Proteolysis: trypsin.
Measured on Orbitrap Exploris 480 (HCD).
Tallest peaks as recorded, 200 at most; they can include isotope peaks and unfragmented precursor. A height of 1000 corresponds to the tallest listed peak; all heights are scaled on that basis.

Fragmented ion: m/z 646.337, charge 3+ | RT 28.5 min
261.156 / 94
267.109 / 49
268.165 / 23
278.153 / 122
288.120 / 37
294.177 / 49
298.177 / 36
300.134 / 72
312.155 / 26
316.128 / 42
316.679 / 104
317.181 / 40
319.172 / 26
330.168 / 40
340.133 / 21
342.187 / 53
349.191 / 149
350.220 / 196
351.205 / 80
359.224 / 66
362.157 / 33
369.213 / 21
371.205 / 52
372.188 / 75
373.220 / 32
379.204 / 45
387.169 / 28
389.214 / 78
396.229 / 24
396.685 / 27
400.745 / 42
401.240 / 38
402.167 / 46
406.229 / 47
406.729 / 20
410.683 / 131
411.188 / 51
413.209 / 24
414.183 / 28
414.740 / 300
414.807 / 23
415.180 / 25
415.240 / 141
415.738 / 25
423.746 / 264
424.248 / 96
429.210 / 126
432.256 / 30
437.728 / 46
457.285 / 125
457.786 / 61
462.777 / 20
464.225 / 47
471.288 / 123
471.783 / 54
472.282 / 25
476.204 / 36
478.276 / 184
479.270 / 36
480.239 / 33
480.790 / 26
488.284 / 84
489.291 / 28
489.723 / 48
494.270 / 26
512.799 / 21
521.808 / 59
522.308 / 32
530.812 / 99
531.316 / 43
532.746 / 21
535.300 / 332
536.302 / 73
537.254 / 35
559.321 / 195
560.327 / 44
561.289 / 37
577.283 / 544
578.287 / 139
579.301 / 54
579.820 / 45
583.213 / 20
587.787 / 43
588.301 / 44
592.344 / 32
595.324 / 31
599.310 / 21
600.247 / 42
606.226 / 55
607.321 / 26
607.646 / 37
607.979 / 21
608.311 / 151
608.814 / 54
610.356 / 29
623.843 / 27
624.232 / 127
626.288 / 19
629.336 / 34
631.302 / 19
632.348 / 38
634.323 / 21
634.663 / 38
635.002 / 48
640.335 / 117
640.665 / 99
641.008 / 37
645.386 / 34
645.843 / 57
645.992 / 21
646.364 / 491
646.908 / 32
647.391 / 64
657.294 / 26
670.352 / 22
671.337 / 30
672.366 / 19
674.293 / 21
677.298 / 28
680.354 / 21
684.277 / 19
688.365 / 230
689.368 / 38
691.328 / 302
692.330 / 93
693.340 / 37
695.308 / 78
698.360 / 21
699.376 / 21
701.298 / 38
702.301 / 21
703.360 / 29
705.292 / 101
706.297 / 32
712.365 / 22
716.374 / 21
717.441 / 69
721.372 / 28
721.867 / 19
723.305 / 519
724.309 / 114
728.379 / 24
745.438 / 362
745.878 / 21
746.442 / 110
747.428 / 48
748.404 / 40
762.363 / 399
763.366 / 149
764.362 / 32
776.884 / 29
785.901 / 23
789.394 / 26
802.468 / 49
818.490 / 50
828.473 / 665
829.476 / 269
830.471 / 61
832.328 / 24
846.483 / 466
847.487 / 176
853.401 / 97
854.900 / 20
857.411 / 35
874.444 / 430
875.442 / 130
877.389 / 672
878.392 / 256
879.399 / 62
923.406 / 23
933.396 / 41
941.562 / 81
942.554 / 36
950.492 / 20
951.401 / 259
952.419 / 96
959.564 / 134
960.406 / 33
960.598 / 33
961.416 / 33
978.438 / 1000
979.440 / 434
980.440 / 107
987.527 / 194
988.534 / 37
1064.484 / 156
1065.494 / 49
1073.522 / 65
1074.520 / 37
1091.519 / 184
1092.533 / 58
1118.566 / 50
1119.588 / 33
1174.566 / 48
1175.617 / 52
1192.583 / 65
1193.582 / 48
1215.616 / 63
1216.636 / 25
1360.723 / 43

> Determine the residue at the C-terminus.
Lysine [K].

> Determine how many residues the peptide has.
A total of 18 residues.

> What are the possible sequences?
VHIQGPLTLTDANPMAMK - 0.99

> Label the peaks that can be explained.
268.17 (internal-GPL), 278.15 (y2), 288.12 (internal-TDA), 312.16 (internal-LTD-H2O), 316.68 (b6^2), 317.18 (b6^2 isotope), 330.17 (internal-LTD), 349.19 (y3), 350.22 (b3), 369.21 (internal-GPLT), 373.22 (b7^2), 414.18 (internal-ANPM), 414.74 (b8-H2O^2), 415.24 (b8-H2O^2 isotope), 415.74 (b8-H2O^2 2nd isotope), 423.75 (b8^2), 424.25 (b8^2 isotope), 471.29 (b9-H2O^2), 478.28 (b4), 489.72 (y9^2), 521.81 (b10-H2O^2), 522.31 (b10-H2O^2 isotope), 530.81 (b10^2), 531.32 (b10^2 isotope), 535.30 (b5), 536.30 (b5 isotope), 537.25 (y10-H2O^2), 577.28 (y5), 578.29 (y5 isotope), 587.79 (y11-H2O^2), 623.84 (b12^2), 632.35 (b6), 640.34 (prec-H2O^3), 640.67 (prec-H2O^3 isotope), 674.29 (y6-NH3), 691.33 (y6), 692.33 (y6 isotope), 717.44 (a7), 721.37 (y14-H2O^2), 721.87 (y14-H2O^2 isotope), 745.44 (b7), 746.44 (b7 isotope), 762.36 (y7), 763.37 (y7 isotope), 764.36 (y7 2nd isotope), 785.90 (b15-H2O^2), 818.49 (a8), 828.47 (b8-H2O), 829.48 (b8-H2O isotope), 846.48 (b8), 847.49 (b8 isotope), 877.39 (y8), 878.39 (y8 isotope), 879.40 (y8 2nd isotope), 941.56 (b9-H2O), 959.56 (b9), 961.42 (y9-NH3), 978.44 (y9), 979.44 (y9 isotope), 980.44 (y9 2nd isotope), 1073.52 (y10-H2O), 1074.52 (y10-H2O isotope), 1091.52 (y10), 1174.57 (y11-H2O), 1192.58 (y11), 1193.58 (y11 isotope), 1360.72 (b13)
Likely interfering peptide: EHGEGGGVPMIWEAVQNK, 3+, precursor 646.64. Ions: 261.16 (y2), 267.11 (b2), 389.21 (y3), 488.28 (y4), 559.32 (y5), 688.37 (y6), 723.31 (b8), 874.44 (y7), 951.40 (b10), 987.53 (y8), 1064.48 (b11), 1118.57 (y9), 1215.62 (y10)